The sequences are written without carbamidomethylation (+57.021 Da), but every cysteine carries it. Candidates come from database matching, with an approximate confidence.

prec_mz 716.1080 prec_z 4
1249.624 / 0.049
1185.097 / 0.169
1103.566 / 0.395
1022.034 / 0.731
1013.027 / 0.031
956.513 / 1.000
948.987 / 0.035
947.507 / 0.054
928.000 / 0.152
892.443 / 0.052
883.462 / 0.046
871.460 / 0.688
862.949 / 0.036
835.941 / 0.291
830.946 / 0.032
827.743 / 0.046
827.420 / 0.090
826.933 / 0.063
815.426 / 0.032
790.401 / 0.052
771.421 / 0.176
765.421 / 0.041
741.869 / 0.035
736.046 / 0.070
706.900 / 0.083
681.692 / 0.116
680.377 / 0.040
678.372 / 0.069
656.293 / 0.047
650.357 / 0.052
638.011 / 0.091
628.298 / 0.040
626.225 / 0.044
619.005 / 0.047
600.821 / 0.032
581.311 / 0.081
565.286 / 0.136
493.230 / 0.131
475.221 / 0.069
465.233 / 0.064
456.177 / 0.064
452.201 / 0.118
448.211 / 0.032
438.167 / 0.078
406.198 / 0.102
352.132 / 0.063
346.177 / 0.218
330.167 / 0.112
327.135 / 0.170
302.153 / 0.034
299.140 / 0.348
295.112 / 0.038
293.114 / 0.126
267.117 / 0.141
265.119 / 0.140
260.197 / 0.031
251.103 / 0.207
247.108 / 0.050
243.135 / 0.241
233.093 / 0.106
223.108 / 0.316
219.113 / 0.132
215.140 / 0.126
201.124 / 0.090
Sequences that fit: not identified

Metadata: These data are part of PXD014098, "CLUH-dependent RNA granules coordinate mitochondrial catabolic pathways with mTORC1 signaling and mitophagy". Derived from Mus musculus. Sample details: material: primary hepatocytes; genotype: liver-specific Cluh knockout. Enzyme used for proteolysis: trypsin. Instrument: Q Exactive, HCD.